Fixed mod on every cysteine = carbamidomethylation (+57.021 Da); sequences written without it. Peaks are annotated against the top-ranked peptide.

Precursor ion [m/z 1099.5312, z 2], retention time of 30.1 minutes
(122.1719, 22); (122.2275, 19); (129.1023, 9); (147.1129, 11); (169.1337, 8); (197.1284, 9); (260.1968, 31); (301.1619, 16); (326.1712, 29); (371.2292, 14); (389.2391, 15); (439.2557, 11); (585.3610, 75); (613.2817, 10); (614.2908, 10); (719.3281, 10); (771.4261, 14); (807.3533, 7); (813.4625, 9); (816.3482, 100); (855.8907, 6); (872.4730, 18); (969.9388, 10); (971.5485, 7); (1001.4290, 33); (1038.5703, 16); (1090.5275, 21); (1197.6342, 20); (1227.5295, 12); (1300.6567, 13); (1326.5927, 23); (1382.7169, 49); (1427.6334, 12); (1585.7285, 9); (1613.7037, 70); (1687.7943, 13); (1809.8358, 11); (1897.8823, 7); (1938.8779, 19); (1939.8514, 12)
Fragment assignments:
816.3482 b8
585.3610 y5
1613.7037 b16
1382.7169 y13
1001.4290 b10
260.1968 y2
326.1712 int(PEV)
1326.5927 b13
1090.5275 precursor-H2O²⁺
1197.6342 y11
1938.8779 b19
872.4730 y8
301.1619 b3
389.2391 y3
371.2292 y3-H2O
771.4261 y7
1427.6334 b14
1227.5295 b12
439.2557 int(PVEL)
1809.8358 b18
147.1129 y1
614.2908 b6
613.2817 int(PEVTGE)
969.9388 b19²⁺
197.1284 int(PV)
129.1023 y1-H2O
169.1337 int(PV-CO)
971.5485 y9
807.3533 b16²⁺
855.8907 b17²⁺
Sequence: GSRPSESN(deam)GQPEVTGEPVELK
Confidence: 99%
PTMs: deamidation on N8
Calculated mass: 2197.0499 Da
Error: -0.9 ppm
Explained intensity: 84%
Backbone bonds with an ion: 12 of 20
Protein: Lens fiber major intrinsic protein (MIP, P06624)
Residues: 239-259
Stretches of unproven order: G1-R3, P4-E6, S7-N8, G9-Q10, P11-E12, G15-E16

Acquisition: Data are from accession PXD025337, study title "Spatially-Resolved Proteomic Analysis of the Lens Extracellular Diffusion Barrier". Sample organism: Bos taurus. Laser capture microdissection of three cortical regions; soluble and insoluble fractions prepared; reduction, alkylation, Lys-C/trypsin digestion; LC-MS/MS on Q Exactive Plus. Experimental condition: material: lens cortex (laser capture microdissected). Proteolytic enzyme: trypsin. MS/MS on Q Exactive Plus, fragmentation by HCD.